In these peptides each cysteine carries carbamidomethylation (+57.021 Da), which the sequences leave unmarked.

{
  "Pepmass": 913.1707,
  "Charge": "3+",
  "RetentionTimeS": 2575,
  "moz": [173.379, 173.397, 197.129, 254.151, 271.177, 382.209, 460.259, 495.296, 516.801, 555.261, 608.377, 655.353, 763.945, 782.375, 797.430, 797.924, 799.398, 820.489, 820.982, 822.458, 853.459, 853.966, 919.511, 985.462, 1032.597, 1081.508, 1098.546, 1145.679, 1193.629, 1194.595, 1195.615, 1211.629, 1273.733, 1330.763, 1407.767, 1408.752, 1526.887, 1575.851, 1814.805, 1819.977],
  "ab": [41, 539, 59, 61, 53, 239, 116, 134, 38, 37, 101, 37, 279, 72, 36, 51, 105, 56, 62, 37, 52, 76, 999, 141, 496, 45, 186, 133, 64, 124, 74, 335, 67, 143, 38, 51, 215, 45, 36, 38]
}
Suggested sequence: INSEGAQVGELLPVGQILPTSTSVSLK (prob. 0.90)
Monoisotopic mass: 2736.4909 Da | Explained intensity: 78% | Bond coverage: 10 of 26 | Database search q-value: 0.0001 | Protein: Leucine-specific-binding protein (livK, A0A0D8FQH3) | Location: 378-404 | Taxon: Ferrimicrobium acidiphilum | Precursor neutral mass: 2736.490 Da | Order not fixed by the main ion series: I1-V8, G9-E10, P13-V14, T20-K27
Assigned peaks: 919.511: y9, 1032.597: y10, 1211.629: b12, 763.945: y15²⁺, 382.209: internal PVGQ, 1526.887: y15, 1098.546: b11, 1330.763: y13, 985.462: b10, 495.296: internal PVGQI, 1145.679: y11, 1194.595: b12-NH3, 460.259: y9²⁺, 799.398: b8, 608.377: internal PVGQIL, 782.375: b8-NH3, 1273.733: y12, 1193.629: b12-H2O, 254.151: internal PVG, 197.129: internal PV, 820.489: y16²⁺, 1081.508: b11-NH3, 1407.767: b14, 516.801: y10²⁺, 822.458: y8

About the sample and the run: This sample is of Ferrimicrobium acidiphilum DSM 19497 origin. Sample details: run type: fraction series; strain: DSM 19497; material: cells; fraction: basic reverse phase fraction 05. Digested with trypsin. Instrument = Orbitrap Fusion; fragmentation = HCD.